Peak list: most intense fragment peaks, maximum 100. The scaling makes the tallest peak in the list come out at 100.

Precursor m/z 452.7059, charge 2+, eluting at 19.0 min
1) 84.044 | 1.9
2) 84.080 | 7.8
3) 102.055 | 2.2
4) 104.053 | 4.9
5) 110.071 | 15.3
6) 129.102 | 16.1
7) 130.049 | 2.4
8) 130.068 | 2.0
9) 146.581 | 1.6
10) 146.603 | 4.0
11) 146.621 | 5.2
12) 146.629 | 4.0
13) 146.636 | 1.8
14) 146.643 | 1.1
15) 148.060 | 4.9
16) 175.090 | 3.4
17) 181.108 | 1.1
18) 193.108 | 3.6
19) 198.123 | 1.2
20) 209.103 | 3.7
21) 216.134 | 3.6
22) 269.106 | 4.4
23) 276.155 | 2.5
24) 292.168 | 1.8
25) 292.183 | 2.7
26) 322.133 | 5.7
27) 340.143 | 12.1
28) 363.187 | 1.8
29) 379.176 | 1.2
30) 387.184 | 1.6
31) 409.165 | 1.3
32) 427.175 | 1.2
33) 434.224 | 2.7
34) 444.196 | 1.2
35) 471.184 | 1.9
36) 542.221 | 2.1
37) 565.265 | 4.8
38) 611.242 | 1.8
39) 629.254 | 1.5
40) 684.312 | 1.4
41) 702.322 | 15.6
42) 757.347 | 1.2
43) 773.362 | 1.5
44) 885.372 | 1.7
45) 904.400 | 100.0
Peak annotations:
148.060	y1 +E
276.155	y2 +K
363.187	y3 +S
434.224	y4 +A
565.265	y5 +M
702.322	y6 +H
773.362	y7 +A
387.184	y7++
340.143	b3 +MAH
471.184	b4 +M
542.221	b5 +A
629.254	b6 +S
757.347	b7 +K
379.176	b7++
130.049	y1-H2O
209.103	y4-NH3++
684.312	y6-H2O
322.133	b3-H2O
611.242	b6-H2O
175.090	a2
444.196	parent-NH3++
904.400	parent
427.175	int(HMAS)
84.044	E-H2O immonium
84.080	K-NH3 immonium
102.055	E immonium
104.053	M immonium
110.071	H immonium
What it could be:
#1 MAHMASKE (0.99)
Theoretical neutral mass: 903.3943 Da
Precursor error: +3.3 ppm
Explained intensity: 78%
Bond coverage: 7 of 7
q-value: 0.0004
Protein match: Glyceraldehyde-3-phosphate dehydrogenase (GAPDH, P04406)
Location: 328-335
Species: Homo sapiens
Observed mass: 903.397 Da
Order not shown by the fragments: none

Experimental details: Species: Homo sapiens. Sample details: run type: fraction series; strain: SK-N-MC expressing HLA-A*02:01; material: cells; health: Ewing sarcoma; treatment: untreated; extract: HLA class I peptides (bb7.2 immunoprecipitation); fraction: 6. Protease treatment was omitted before the peptides were measured. For these measurements the instrument was Orbitrap Fusion.